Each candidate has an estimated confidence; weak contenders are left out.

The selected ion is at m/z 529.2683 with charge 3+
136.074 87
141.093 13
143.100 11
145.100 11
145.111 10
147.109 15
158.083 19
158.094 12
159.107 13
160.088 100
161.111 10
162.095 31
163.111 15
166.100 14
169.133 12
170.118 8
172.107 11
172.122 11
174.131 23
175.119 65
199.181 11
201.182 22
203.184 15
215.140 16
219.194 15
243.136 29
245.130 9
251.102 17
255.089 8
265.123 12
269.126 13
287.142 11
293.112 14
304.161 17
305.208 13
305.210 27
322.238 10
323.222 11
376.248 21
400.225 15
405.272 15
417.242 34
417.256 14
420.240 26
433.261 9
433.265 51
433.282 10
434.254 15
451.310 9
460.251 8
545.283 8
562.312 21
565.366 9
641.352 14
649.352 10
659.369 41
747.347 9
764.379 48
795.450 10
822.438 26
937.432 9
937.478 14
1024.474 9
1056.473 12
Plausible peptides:
1. (itraq8)-QESDYEILER [very strong]
Theoretical neutral mass: 1584.7938 Da
Precursor error: -6.8 ppm
From protein: Isoleucine--tRNA ligase, cytoplasmic (Iars1, Q8BU30)
Location: 269-278
Organism: Mus musculus
Measured neutral mass: 1584.783 Da
Peak annotations: 136.074: immonium Y; 158.094: y1-NH3; 175.119: y1; 215.140: int(EI-CO); 243.136: int(EI); 293.112: int(YE); 304.161: y2; 305.210: intact tag; 400.225: y3-NH3; 405.272: a1; 417.242: y3; 433.265: b1; 545.283: b2-NH3; 562.312: b2; 641.352: y5-H2O; 649.352: b3; 659.369: y5; 747.347: b4-NH3; 764.379: b4; 822.438: y6; 937.478: y7; 1056.473: b6

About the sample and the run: The sample originates from Mus musculus. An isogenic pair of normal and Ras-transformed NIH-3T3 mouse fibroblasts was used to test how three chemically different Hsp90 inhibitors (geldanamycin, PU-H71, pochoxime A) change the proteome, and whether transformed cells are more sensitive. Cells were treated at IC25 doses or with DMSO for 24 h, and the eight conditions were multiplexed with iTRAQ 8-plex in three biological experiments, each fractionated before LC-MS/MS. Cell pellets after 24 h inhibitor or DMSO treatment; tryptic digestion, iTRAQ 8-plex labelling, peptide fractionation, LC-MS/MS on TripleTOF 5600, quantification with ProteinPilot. The digesting enzyme was trypsin. The mass spectrometer used for acquisition was TripleTOF 5600.